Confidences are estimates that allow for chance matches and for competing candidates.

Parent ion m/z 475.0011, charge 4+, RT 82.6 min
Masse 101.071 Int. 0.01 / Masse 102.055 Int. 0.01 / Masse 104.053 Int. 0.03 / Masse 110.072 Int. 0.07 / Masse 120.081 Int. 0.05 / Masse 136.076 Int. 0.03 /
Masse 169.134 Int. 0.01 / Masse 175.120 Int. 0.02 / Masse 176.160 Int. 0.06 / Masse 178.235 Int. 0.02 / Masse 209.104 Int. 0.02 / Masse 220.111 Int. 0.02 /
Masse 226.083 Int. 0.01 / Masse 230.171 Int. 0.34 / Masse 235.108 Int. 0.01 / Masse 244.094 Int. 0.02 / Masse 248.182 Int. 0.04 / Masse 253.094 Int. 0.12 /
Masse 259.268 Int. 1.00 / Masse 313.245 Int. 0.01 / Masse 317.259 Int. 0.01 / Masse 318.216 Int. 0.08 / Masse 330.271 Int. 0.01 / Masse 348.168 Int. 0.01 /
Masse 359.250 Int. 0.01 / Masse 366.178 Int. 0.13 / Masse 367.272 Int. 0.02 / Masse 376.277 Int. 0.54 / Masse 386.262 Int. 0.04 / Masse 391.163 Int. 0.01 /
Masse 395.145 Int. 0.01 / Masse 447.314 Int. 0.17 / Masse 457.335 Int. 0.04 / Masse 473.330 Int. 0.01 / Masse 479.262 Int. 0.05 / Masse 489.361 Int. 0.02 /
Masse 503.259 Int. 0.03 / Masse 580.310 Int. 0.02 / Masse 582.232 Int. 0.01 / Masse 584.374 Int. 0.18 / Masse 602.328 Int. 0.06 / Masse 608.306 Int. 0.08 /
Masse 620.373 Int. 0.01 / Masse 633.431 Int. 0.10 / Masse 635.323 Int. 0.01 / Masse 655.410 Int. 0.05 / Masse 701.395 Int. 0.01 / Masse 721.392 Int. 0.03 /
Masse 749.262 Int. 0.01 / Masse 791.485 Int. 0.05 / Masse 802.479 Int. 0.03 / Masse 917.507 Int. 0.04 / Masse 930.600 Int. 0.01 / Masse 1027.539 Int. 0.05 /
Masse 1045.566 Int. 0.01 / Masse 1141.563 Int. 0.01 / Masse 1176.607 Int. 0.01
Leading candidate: DHLLELMQDFAHAK[+229.1629], high, 99%
Mods: a TMT 6/10/11-plex tag on K14; Theoretical neutral mass: 1895.9767 Da; Mass error: -0.7 ppm; Matched intensity: 53%; Cleavages seen: 12 of 13; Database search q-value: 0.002; Protein's organism: Bacillus subtilis; Neutral mass: 1895.975 Da; Order not shown by the fragments: D1-H2
Ions assigned:
ion	m/z
Q immonium	101.071
E immonium	102.055
M immonium	104.053
H immonium	110.072
F immonium	120.081
int AH	209.104
tag ion	230.171
int QD	244.094
b2	253.094
b3-18	348.168
y1-17	359.250
b3	366.178
y1	376.277
int QDF	391.163
y2	447.314
b4	479.262
a5	580.310
y3	584.374
b5	608.306
y4	655.410
b6	721.392
y5	802.479
y6	917.507
y7	1045.566
y8	1176.607

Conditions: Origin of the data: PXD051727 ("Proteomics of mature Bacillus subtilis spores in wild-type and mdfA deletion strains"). Sample origin: Bacillus subtilis PY79. Conditions of this sample: strain: PY79; material: mature spores; extract: high pH reversed-phase peptide fraction; fraction: 4. For digestion, trypsin was used. Run on Orbitrap Fusion.